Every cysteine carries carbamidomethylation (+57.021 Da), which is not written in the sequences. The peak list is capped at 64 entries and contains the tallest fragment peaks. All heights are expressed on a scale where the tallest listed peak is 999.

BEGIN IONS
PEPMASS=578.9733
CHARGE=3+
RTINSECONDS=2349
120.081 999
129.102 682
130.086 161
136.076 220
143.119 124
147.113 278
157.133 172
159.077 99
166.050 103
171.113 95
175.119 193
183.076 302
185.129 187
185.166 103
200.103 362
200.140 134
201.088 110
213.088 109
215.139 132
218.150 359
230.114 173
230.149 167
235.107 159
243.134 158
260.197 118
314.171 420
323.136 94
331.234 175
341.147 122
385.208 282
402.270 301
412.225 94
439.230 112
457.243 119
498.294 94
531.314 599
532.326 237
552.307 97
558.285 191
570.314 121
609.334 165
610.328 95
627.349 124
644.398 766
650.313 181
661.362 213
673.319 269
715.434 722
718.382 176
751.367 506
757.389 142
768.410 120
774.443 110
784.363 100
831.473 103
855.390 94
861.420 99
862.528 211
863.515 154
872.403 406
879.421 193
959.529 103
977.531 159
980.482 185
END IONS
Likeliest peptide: AQTKEQADFAIEALAK as its M+1 isotope, probability 0.90
Modified residues: none
Calculated mass: 1732.8996 Da
Bond coverage: 11 of 15
Observed mass: 1733.898 Da (M+1 peak)
Order not shown by the fragments: A1-Q2, T3-E5, Q6-A7
Labelled peaks:
ion	m/z
y1	147.113
y2	218.150
y3	331.234
y4	402.270
y5	531.314
y6	644.398
y7	715.434
y9	977.531
b2	200.103
b5	558.285
b7	757.389
b8	872.403
y1-18	129.102
y1-17	130.086
y2-18	200.140
b2-17	183.076
b8-17	855.390
int(AI-28)	157.133
int(AI)	185.129
int(EA)	201.088
int(IE-28)	215.139
int(QT)	230.114
int(TK)	230.149
int(IE)	243.134
int(AIE)	314.171
int(AIEA)	385.208
int(KEQA)	457.243
imm(F)	120.081

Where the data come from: Biological source: Homo sapiens. The sample: material: extracellular vesicles from monocyte-derived macrophages. Proteins were digested with trypsin. Fragmentation = HCD.